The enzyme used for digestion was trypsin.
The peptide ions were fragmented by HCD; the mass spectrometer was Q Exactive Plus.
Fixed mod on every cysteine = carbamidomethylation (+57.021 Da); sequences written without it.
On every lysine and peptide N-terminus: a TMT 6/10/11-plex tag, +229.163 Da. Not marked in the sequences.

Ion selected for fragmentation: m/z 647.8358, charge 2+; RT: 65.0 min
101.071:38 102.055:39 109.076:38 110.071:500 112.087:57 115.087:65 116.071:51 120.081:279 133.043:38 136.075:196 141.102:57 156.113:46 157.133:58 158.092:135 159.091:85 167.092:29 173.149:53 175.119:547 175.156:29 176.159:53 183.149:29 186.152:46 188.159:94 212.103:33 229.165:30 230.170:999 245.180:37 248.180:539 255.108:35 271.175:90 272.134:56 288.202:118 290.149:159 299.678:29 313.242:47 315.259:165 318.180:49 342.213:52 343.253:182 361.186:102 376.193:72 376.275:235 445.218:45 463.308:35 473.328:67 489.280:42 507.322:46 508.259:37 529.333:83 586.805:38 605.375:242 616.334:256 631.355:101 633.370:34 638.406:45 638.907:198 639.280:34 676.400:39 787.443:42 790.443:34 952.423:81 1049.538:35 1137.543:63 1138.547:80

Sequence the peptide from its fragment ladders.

Converting the precursor at m/z 647.8358 (2+) to neutral mass gives 1293.657 Da.

y ions: C-terminus first, starting mass water plus a proton (19.018):
y1 175.119: +156.101 = R
y3 376.193: +201.074 = perhaps N + S (order unknown)
y ion 952.423: +576.230 = a gap, not read here
Gap from the last y ion to MH+: 342.24 = L/I with the terminal +229.16

b-ion series, N-terminus onward, starting at 1.007 (a proton):
b1 343.253: +342.246 = L/I with the terminal +229.16
b2 529.333: +186.080 = W
b3 676.400: +147.067 = F
b4 790.443: +114.043 = N

b 790.443 plus y 376.193 differs from the neutral mass plus two protons by 129.04 = E

What the steps support is LWFNE<201.074>R; they leave the rest open. L = Leu or Ile.

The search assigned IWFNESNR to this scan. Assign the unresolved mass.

201.074: SN, 201.075 by calculation
Peptide mass: 1293.667 Da (calculated).

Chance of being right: 99%
Marked peaks: 102.055 [imm. E], 112.087 [imm. R-NH3], 120.081 [imm. F], 158.092 [y1-NH3], 159.091 [imm. W], 175.119 [y1], 230.170 [tag ion], 272.134 [y2-NH3], 315.259 [a1], 343.253 [b1], 376.193 [y3], 529.333 [b2], 676.400 [b3], 790.443 [b4], 952.423 [y7]